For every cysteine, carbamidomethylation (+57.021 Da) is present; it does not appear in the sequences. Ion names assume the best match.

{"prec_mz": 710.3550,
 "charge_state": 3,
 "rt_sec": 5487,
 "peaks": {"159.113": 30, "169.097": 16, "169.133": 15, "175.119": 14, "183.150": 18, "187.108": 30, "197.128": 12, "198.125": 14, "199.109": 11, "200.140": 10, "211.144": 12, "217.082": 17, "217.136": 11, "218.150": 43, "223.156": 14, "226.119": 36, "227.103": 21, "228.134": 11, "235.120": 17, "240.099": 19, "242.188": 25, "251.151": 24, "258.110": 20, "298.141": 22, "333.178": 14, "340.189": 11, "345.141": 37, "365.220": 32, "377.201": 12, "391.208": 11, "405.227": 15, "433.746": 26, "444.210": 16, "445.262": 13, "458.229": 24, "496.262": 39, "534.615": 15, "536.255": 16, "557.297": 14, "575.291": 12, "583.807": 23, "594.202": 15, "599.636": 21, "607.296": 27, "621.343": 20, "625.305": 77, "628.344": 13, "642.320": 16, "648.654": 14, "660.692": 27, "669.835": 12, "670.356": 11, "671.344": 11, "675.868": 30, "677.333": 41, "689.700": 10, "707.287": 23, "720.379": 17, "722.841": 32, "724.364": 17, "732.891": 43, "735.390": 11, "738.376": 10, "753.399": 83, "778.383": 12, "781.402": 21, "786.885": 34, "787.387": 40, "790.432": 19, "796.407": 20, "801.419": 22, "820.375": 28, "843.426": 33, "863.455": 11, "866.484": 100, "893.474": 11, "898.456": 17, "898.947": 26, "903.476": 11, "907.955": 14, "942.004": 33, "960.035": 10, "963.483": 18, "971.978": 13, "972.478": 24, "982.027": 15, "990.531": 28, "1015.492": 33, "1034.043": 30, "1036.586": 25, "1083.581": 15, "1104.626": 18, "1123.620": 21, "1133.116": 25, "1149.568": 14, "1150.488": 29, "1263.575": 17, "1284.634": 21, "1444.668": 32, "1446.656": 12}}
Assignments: no ion series assigned
Candidate: none found

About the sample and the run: The origin of the sample is Homo sapiens. Recorded for this sample: strain: HEK293T; material: Myc-BRD4 immunoprecipitate gel band; genotype: overexpression of Myc-BRD4. The peptides come from proteins digested with trypsin. Spectra were recorded on Orbitrap Fusion Lumos using HCD fragmentation.